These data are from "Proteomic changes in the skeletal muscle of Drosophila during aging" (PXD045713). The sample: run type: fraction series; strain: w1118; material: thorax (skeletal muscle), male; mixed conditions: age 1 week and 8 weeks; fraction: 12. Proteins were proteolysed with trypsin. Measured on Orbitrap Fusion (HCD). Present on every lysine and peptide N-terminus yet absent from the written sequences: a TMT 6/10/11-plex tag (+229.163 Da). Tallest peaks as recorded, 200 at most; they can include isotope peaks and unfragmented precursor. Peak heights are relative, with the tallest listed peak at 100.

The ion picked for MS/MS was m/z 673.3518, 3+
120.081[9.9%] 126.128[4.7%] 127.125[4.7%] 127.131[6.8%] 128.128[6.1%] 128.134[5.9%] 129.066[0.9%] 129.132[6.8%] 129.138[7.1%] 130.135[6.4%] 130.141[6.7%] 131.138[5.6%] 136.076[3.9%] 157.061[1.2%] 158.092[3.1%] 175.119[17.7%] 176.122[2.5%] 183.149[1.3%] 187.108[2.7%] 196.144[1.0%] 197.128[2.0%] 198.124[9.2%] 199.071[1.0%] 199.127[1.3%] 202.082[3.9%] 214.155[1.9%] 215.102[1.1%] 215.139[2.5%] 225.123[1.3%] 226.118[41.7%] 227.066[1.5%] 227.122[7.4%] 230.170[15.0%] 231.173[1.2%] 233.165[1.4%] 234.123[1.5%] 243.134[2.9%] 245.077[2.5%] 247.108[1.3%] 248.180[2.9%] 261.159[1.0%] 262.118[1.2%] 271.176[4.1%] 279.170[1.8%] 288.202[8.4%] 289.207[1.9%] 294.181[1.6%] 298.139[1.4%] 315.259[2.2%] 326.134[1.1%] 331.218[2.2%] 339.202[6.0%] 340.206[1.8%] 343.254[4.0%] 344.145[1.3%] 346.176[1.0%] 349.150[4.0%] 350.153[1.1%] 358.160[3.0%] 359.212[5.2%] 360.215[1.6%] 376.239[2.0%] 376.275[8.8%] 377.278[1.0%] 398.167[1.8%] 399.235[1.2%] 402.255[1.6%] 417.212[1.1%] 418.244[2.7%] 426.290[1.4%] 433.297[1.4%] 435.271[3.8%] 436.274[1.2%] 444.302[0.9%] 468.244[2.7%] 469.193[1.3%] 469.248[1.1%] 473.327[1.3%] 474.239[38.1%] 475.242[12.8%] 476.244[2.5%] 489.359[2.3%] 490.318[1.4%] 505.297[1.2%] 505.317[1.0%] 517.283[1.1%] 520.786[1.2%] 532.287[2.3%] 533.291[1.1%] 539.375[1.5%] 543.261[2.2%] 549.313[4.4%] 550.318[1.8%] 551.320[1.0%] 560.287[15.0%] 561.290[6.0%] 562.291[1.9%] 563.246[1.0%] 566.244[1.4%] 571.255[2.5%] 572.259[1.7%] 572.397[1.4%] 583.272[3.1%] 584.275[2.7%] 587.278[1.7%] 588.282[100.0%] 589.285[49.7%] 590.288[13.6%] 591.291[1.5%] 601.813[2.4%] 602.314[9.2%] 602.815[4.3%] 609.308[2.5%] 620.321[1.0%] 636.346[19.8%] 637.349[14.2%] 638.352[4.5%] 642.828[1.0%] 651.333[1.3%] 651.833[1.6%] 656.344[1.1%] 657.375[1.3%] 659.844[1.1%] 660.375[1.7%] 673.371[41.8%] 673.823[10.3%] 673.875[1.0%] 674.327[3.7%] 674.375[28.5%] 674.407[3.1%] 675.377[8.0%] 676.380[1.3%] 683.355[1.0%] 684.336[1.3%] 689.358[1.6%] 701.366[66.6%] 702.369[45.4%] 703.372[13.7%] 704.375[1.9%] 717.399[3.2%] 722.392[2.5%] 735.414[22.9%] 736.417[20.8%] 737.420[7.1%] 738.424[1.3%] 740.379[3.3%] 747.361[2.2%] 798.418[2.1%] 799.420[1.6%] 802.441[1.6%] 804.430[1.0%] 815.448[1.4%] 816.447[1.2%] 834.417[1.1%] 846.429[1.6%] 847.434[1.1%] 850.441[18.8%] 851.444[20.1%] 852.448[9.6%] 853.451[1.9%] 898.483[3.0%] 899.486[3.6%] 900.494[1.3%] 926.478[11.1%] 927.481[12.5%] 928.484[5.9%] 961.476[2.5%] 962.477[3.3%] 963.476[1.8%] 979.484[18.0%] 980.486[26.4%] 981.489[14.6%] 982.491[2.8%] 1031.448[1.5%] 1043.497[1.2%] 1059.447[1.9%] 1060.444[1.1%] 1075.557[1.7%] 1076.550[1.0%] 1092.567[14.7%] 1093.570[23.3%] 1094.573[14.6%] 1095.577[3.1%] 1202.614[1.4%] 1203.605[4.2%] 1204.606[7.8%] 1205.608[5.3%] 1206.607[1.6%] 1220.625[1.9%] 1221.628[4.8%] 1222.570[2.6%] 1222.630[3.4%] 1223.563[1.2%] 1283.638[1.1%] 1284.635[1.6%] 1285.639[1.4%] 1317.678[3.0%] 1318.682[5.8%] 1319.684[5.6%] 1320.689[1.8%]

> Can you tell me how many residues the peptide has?
Residue count: 15.

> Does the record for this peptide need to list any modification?
No, there is none to report.

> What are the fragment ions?
120.081 immonium F; 126.128 reporter; 127.125 reporter; 127.131 reporter; 128.128 reporter; 128.134 reporter; 129.132 reporter; 129.138 reporter; 130.135 reporter; 130.141 reporter; 131.138 reporter; 158.092 y1-NH3+; 175.119 y1+; 176.122 y1+ M+1; 187.108 internal VS; 198.124 internal PQ-CO; 199.127 internal PQ-CO M+1; 202.082 internal SN; 215.102 internal DV; 215.139 internal LE-CO; 225.123 internal LE-H2O; 226.118 internal PQ; 227.066 internal ED-H2O; 227.122 internal PQ M+1; 230.170 whole tag; 231.173 whole tag M+1; 233.165 internal FL-CO; 234.123 internal NF-CO; 243.134 internal LE; 245.077 internal ED; 261.159 internal FL; 262.118 internal NF; 271.176 y2-NH3+; 288.202 y2+; 289.207 y2+ M+1; 326.134 internal EDV-H2O; 331.218 a1+; 339.202 internal IPQ; 340.206 internal IPQ M+1; 344.145 internal EDV; 349.150 internal SNF; 350.153 internal SNF M+1; 358.160 internal LED; 359.212 b1+; 360.215 b1+ M+1; 417.212 y7-NH3++; 418.244 y3-NH3+; 435.271 y3+; 436.274 y3+ M+1; 468.244 internal PQLE; 469.248 internal PQLE M+1; 474.239 b2+; 475.242 b2+ M+1; 476.244 b2+ M+2; 532.287 y4-NH3+; 533.291 y4-NH3+ M+1; 549.313 y4+; 550.318 y4+ M+1; 551.320 y4+ M+2; 560.287 a3+; 561.290 a3+ M+1; 562.291 a3+ M+2; 571.255 b3-NH3+; 572.259 b3-NH3+ M+1; 583.272 internal PQLED; 588.282 b3+; 589.285 b3+ M+1; 590.288 b3+ M+2; 591.291 b3+ M+3; 601.813 y10-H2O++; 636.346 y5+; 637.349 y5+ M+1; 638.352 y5+ M+2; 673.371 a4+; 683.355 b4-H2O+; 684.336 b4-NH3+; 701.366 b4+; 702.369 b4+ M+1; 703.372 b4+ M+2; 704.375 b4+ M+3; 717.399 y6-H2O+; 735.414 y6+; 736.417 y6+ M+1; 737.420 y6+ M+2; 738.424 y6+ M+3; 798.418 b5+; 799.420 b5+ M+1; 850.441 y7+; 851.444 y7+ M+1; 852.448 y7+ M+2; 853.451 y7+ M+3; 898.483 a6+; 926.478 b6+; 927.481 b6+ M+1; 928.484 b6+ M+2; 961.476 y8-H2O+; 979.484 y8+; 1092.567 y9+; 1202.614 y10-H2O+; 1203.605 y10-NH3+; 1220.625 y10+; 1283.638 b9+; 1284.635 b9+ M+1; 1285.639 b9+ M+2; 1317.678 y11+

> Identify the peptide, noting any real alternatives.
EDNIPQLEDVSNFLR (99%)